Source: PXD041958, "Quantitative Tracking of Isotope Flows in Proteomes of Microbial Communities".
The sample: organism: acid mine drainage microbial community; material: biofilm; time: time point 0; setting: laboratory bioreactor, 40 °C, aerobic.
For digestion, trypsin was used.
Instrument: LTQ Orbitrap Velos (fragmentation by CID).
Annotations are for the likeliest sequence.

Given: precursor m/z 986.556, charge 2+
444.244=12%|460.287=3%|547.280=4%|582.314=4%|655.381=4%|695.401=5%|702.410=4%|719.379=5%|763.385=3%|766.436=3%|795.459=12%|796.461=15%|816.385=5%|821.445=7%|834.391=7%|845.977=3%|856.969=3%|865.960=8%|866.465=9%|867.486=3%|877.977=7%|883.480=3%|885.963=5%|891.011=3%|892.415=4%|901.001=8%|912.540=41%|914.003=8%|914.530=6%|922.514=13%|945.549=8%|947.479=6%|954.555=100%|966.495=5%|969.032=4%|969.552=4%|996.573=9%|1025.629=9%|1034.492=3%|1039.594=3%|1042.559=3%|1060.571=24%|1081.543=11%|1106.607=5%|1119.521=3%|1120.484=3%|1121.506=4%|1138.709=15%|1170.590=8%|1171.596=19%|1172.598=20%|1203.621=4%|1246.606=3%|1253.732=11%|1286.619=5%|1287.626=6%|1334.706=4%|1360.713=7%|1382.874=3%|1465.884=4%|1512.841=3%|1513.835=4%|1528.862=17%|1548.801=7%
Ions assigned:
  702.410 y(6)
  912.540 y(8)
  1025.629 y(9)
  1138.709 y(10)
  1253.732 y(11)
  1528.862 y(13)
  865.960 y(15)++
  922.514 y(16)++
  444.244 b(4)
  719.379 b(6)
  834.391 b(7)
  947.479 b(8)
  1060.571 b(9)
  1512.841 b(13)
  821.445 b(14)++
  877.977 b(15)++
  856.969 y(15)-H2O++
  914.003 y(16)-NH3++
  655.381 b(6)-CH4SO
  816.385 b(7)-H2O
  996.573 b(9)-CH4SO
  1042.559 b(9)-H2O
  954.555 precursor-CH4SO++
  582.314 internal PILEQ[+0.9840]
  695.401 internal PILEQ[+0.9840]I
  866.465 y(15)++ 13C
  1513.835 b(13) 13C
Proposed peptides:
1) KISN[+0.9840]M[+15.9949]KDLLPILEQ[+0.9840]IAK, probability 99%
Modifications: deamidation on N4, oxidation on M5 and deamidation on Q14; Molecular formula: C88H154N20O28S; Calculated monoisotopic mass: 1971.0962 Da; Matched intensity: 61%